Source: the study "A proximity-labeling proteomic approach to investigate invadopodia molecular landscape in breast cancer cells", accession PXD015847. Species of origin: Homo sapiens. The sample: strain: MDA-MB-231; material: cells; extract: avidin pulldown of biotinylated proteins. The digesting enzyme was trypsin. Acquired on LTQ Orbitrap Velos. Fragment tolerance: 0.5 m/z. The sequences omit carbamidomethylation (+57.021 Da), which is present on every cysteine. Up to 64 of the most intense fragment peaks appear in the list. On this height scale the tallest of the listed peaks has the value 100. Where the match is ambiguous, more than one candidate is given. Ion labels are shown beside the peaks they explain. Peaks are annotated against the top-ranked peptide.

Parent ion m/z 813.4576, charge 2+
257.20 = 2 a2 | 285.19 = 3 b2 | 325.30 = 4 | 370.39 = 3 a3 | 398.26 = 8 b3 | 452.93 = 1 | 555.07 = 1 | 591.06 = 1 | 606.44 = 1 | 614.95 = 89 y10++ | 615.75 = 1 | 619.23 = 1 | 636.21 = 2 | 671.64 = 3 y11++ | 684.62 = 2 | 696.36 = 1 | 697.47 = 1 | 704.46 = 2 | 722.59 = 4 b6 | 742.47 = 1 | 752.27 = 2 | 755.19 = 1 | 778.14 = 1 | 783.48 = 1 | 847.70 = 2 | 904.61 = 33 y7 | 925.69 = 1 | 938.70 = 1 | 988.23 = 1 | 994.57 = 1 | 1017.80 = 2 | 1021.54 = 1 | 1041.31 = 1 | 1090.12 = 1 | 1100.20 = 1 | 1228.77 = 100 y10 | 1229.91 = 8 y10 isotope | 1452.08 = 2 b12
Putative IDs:
* (ac)-ELIPNIPFQMLLR, unlikely
Precursor neutral mass: 1624.901 Da